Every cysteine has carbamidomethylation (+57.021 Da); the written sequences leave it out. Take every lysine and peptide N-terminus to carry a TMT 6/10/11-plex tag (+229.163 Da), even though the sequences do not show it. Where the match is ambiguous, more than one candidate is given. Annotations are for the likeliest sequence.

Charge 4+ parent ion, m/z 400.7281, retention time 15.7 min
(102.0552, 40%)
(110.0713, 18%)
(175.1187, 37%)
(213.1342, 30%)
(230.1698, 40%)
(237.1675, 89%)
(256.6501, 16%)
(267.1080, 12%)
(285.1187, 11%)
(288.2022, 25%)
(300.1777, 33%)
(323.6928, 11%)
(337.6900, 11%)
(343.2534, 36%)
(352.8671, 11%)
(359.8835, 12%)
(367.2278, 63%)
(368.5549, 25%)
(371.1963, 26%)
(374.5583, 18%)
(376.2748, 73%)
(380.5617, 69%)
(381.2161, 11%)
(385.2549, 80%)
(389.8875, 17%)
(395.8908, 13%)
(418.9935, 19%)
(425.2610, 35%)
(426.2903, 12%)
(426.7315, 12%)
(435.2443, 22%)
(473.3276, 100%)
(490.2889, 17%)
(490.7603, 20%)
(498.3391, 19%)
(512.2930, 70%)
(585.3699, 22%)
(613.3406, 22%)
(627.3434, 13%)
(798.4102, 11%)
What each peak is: 376.2748 y1, 473.3276 y2, 237.1675 y2^2+, 367.2278 b1, 627.3434 b3, 371.1963 b4^2+, 798.4102 b5, 490.7603 b7-H2O^2+, 102.0552 imm. E, 110.0713 imm. H, 230.1698 cleaved tag
Peptide matches:
1) HPYNGVTEPK [almost certain, 99%]
Chemical formula: C67[13C]8H116N16[15N]2O20
Mass error: +0.7 ppm
Share of listed intensity explained: 40%
Cleavages seen: 6 of 9
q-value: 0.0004
Protein match: Periplasmic [NiFe] hydrogenase large subunit (DQK91_07035, A0A6P1ZIP9)
Species: Oceanidesulfovibrio marinus
Measured neutral mass: 1598.883 Da
Residues whose order the peaks leave open: P2-Y3, V6-E8

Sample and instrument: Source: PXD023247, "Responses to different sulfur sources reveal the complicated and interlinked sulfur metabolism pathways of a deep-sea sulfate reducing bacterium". Origin (species): Oceanidesulfovibrio marinus. Sample details: run type: fraction series; strain: CS1; material: cells. Enzyme used for proteolysis: trypsin. Acquisition details: instrument Q Exactive Plus, fragmentation HCD.